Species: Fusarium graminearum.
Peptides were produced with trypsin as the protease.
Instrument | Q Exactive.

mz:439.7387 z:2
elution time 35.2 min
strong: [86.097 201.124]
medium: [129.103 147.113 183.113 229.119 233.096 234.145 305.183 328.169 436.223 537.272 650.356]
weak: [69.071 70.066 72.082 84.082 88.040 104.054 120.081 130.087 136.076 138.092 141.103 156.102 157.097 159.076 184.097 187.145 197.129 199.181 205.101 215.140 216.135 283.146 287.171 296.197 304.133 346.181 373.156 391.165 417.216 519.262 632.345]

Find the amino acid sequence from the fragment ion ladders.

Precursor (2+) at m/z 439.7387: neutral mass 877.463 Da.

Reading from the C-terminal end, the y series starts at water plus a proton (19.018):
y1 147.113: +128.095 = K
y2 234.145: +87.032 = S
y3 305.183: +71.038 = A
y4 436.223: +131.040 = M
y5 537.272: +101.049 = T
y6 650.356: +113.084 = L/I
Subtracting the last y ion from MH+: 228.11 = a mass that would fit D + L/I, or E + V

These steps get as far as [228.11 Da]LTMASK, leaving the gaps open. I and L are not distinguished.

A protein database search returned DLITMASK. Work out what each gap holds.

228.11 = DL (calculated 228.111)
The whole peptide comes to 877.458 Da, against 877.463 measured.

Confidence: probable
What each peak is:
84.082	imm(K-NH3)
86.097	imm(L/I)
88.040	a1
104.054	imm(M)
129.103	y1-H2O
130.087	y1-NH3
147.113	y1
159.076	internal AS
187.145	internal IT-CO
197.129	internal IT-H2O
201.124	a2
205.101	internal TM-CO
215.140	internal IT
216.135	y2-H2O
229.119	b2
233.096	internal TM
234.145	y2
287.171	y3-H2O
304.133	internal TMA
305.183	y3
328.169	internal ITM-H2O
346.181	internal ITM
391.165	internal TMAS
417.216	internal ITMA
436.223	y4
519.262	y5-H2O
537.272	y5
632.345	y6-H2O
650.356	y6